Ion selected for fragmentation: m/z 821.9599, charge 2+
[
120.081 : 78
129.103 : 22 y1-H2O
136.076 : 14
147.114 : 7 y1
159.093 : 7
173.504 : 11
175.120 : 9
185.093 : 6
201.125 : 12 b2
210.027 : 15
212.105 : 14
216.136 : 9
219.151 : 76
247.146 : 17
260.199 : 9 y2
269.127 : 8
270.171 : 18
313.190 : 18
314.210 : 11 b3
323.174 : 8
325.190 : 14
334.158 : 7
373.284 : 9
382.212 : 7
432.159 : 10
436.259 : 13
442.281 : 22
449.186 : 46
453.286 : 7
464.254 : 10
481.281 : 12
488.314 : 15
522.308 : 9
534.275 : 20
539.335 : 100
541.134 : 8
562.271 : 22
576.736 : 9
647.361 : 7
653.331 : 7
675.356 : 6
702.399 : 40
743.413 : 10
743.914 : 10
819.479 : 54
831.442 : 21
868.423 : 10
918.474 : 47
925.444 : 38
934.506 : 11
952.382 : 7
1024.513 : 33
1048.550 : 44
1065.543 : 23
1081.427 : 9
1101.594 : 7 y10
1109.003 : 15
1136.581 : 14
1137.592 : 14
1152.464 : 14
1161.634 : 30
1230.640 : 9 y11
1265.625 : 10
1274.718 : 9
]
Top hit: SLIVESVNLADNQLK, favoured
Neutral mass: 1641.905 Da

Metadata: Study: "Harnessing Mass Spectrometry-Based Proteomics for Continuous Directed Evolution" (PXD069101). Taxonomy: Saccharomyces cerevisiae. Yeast OrthoRep populations carrying the Arabidopsis methionine synthases AtMS1 or AtMS2 were continuously evolved under rising selenomethionine in methionine-free medium. Label-free untargeted proteomics compared evolved with unevolved (starter) populations of each enzyme to assess target enzyme abundance and host methionine metabolic adaptation. Experimental condition: method: nano C18 LC, Orbitrap Fusion DDA, label-free. The protease used was trypsin. The fragments were produced by HCD.